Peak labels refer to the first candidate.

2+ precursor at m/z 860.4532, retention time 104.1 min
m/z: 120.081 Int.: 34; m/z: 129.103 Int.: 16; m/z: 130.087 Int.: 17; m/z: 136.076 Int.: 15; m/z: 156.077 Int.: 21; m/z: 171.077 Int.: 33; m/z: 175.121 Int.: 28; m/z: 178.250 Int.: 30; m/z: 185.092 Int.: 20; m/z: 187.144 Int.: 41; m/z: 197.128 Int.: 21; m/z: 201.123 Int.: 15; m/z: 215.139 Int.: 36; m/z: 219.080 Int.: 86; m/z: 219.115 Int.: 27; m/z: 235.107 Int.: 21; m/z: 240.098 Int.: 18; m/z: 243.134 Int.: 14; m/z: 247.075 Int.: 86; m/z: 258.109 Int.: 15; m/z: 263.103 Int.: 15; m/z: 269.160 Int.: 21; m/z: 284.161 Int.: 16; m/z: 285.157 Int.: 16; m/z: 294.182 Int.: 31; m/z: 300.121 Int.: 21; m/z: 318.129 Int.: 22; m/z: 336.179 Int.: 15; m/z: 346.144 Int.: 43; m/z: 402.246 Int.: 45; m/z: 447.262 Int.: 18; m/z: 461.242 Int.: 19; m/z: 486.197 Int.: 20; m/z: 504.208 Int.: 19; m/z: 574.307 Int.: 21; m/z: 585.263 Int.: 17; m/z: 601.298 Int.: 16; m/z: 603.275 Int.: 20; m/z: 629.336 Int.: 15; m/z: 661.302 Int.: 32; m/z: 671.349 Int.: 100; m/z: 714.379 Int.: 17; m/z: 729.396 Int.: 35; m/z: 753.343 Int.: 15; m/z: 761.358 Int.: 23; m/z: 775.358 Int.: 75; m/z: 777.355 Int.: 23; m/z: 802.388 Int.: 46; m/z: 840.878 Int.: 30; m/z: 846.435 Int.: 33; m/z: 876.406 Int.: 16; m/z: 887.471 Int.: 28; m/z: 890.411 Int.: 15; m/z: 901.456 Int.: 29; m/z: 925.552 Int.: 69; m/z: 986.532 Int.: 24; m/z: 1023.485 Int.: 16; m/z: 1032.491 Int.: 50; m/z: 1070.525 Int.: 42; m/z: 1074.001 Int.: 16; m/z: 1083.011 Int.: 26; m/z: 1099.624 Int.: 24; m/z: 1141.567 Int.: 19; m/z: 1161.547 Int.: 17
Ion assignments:
imm(F)	120.081
imm(Y)	136.076
y1	156.077
a2	235.107
b2	263.103
y2	269.160
b5-H2O	504.208
b6-H2O	603.275
y6	729.396
y8	887.471
y9	986.532
y10	1099.624
Potential peptides:
1. DFGTTVLVGTPSYILH (85%)
Molecular formula: C80H122N18O24
Monoisotopic mass: 1718.8879 Da
Precursor error: +2.3 ppm
Organism: Moorella thermoacetica
Neutral mass: 1718.892 Da

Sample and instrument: The origin of the sample is Moorella thermoacetica ATCC 39073. Experimental condition: strain: ATCC 39073. Digestion: trypsin. Mass spectrometer: Orbitrap Fusion Lumos. Fragmentation method: HCD.